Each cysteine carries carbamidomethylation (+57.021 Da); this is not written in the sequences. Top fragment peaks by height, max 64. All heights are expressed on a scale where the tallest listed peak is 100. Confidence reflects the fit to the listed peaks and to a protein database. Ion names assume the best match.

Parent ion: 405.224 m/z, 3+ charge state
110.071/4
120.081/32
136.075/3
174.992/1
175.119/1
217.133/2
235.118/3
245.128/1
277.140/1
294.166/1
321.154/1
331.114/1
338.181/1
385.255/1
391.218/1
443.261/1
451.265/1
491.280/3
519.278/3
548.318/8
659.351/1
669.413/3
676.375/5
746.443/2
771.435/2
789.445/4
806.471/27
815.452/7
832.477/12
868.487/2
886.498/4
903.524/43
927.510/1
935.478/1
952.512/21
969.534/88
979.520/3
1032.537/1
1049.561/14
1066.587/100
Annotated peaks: 338.181 y2 | 451.265 y3 | 548.318 y4 | 676.375 y5 | 832.477 y6 | 969.534 y7 | 1066.587 y8 | 245.128 b2 | 321.154 y2-NH3 | 659.351 y5-NH3 | 815.452 y6-NH3 | 952.512 y7-NH3 | 1049.561 y8-NH3 | 217.133 a2 | 235.118 int(PH) | 294.166 int(HR) | 391.218 int(PHR) | 519.278 int(PHRQ) | 110.071 imm. H | 120.081 imm. F | 136.075 imm. Y
Best match: FPHRQPLRY
Certainty: very high
Modified residues: none | Calculated monoisotopic mass: 1212.6516 Da | Protein match: Large ribosomal subunit protein mL38 (MRPL38, Q96DV4) | Stretches of unproven order: R8-Y9

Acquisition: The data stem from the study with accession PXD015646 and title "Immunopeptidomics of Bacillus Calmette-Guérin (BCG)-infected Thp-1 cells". Recorded for this sample: organism: Homo sapiens infected with Mycobacterium bovis BCG; strain: THP-1; material: macrophage-like cells (PMA-differentiated); treatment: infection with BCG-GFP; extract: HLA class I-bound peptides (W6/32 immunoprecipitation); fraction: pooled odd HPLC fractions. Take into account that no protease digestion was applied to these peptides. Data were collected on Orbitrap Fusion Lumos.